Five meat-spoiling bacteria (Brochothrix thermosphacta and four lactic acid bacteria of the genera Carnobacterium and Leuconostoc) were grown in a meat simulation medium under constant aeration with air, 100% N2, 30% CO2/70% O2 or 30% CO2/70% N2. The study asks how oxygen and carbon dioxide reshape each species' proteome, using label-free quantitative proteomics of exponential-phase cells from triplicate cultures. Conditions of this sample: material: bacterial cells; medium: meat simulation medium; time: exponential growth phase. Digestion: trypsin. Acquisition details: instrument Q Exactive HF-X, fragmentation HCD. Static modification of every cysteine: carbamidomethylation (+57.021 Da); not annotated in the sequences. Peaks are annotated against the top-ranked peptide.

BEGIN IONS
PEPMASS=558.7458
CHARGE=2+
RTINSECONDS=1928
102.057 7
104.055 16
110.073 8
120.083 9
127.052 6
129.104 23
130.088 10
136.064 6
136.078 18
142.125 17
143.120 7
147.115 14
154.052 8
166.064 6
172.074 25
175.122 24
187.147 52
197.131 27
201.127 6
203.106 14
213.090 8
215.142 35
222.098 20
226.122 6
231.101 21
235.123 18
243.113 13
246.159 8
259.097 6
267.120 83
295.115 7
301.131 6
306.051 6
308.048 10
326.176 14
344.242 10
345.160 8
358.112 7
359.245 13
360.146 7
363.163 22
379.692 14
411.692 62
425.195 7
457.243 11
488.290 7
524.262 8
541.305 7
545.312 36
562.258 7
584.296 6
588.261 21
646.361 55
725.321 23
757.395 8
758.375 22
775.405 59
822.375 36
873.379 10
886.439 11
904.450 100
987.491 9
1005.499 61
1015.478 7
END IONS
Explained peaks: y1 +K 147.115; y3 +M(ox)M 425.195; y4 +Y 588.261; y5 +H 725.321; y5^2 363.163; y6 +P 822.375; y6^2 411.692; b2 +MY 295.115; y1-H2O 129.104; y1-NH3 130.088; y4-CH4SO 524.262; y6-CH4SO 758.375; y6-CH4SO^2 379.692; a2 267.120; immonium M 104.055; immonium H 110.073; immonium Y 136.078
Assignment: MYPHYM(ox)MK, probability 55%; MYPHYMM(ox)K, probability 40%
Localization is not certain.
Protein match: Glutamine--fructose-6-phosphate aminotransferase [isomerizing] (glmS, A0A2X0QFP9)
Protein positions: 249-256
Neutral mass: 1115.477 Da